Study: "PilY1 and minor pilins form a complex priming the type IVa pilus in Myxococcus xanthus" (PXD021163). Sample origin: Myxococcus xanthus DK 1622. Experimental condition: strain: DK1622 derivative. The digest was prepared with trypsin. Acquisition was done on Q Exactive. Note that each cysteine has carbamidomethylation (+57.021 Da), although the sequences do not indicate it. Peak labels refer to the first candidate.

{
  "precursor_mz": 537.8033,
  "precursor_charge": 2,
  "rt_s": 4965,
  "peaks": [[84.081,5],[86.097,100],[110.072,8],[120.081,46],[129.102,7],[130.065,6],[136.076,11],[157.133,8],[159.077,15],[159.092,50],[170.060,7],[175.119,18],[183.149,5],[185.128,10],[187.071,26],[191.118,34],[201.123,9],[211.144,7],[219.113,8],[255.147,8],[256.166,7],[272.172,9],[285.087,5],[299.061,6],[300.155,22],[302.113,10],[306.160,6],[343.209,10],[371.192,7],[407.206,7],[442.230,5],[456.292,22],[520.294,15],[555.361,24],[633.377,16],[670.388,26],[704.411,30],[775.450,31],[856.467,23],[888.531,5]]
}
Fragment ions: {"imm. L/I": 86.097, "internal-AL-CO": 157.133, "a2": 159.077, "y1": 175.119, "internal-AL": 185.128, "b2": 187.071, "internal-ALA": 256.166, "b3": 300.155, "y2": 306.160, "b4": 371.192, "y3": 407.206, "b5": 442.230, "y4": 520.294, "y5": 633.377, "y6": 704.411, "y7": 775.450, "y8": 888.531}
Assignment: DALAALITMR
Estimated probability: 0.99
Other candidates: none close
Mods: none
Elemental formula: C46H83N13O14S
Theoretical neutral mass: 1073.5903 Da
Mass error: +1.6 ppm
Backbone bonds with an ion: 8 of 9
From protein: Conserved domain protein (MXAN_5036, Q1D2D2)
Order not fixed by the main ion series: D1-A2
Probably mixed in: AFWDVLAPR [z=2] - b2 219.113, y2 272.172, y3 343.209, y4 456.292, y5 555.361, y6 670.388, y7 856.467